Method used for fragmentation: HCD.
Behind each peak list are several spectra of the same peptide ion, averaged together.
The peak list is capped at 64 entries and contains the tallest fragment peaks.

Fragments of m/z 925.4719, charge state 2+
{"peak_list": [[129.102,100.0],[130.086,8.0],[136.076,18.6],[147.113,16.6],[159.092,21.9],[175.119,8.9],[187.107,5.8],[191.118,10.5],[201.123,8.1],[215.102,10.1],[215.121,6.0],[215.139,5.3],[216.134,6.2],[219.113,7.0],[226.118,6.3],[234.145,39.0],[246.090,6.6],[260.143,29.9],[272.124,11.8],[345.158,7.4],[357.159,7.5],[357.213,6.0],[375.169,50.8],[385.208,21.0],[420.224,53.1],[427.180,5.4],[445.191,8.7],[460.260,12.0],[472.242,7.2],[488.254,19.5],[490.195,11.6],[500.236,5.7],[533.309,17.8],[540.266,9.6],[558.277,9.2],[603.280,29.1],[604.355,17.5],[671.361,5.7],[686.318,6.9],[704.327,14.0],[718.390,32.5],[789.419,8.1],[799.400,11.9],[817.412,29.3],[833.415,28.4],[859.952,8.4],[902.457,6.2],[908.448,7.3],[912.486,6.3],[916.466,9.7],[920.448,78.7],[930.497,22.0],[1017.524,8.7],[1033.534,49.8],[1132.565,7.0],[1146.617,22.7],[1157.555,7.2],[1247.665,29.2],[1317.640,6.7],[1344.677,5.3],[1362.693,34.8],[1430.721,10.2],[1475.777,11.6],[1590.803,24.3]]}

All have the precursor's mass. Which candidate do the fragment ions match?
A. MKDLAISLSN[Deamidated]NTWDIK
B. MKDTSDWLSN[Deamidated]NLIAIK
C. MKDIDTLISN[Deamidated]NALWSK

Chosen: C (MKDIDTLISN[Deamidated]NALWSK). Count the b and y ions that match: 8 for A, 6 for B and 25 for C.

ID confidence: 0.98
Marked peaks: 147.113 [y1 +K], 234.145 [y2 +S], 420.224 [y3 +W], 533.309 [y4 +L], 718.390 [y6 +NA], 833.415 [y7 +N[Deamidated]], 920.448 [y8 +S], 1033.534 [y9 +I], 1146.617 [y10 +L], 1247.665 [y11 +T], 1362.693 [y12 +D], 1475.777 [y13 +I], 1590.803 [y14 +D], 859.952 [y15++ +K], 260.143 [b2 +MK], 375.169 [b3 +D], 488.254 [b4 +I], 603.280 [b5 +D], 704.327 [b6 +T], 817.412 [b7 +L], 930.497 [b8 +I], 1017.524 [b9 +S], 1132.565 [b10 +N[Deamidated]], 1317.640 [b12 +NA], 1430.721 [b13 +L], 129.102 [y1-H2O], 130.086 [y1-NH3], 216.134 [y2-H2O], 1344.677 [y12-H2O], 357.159 [b3-H2O], 686.318 [b6-H2O], 799.400 [b7-H2O], 912.486 [b8-H2O], 460.260 [a4], 789.419 [a7], 916.466 [p-H2O++], 201.123 [int. IS], 215.139 [int. TL], 357.213 [int. KDI], 445.191 [int. DIDT], 472.242 [int. KDID], 159.092 [imm W]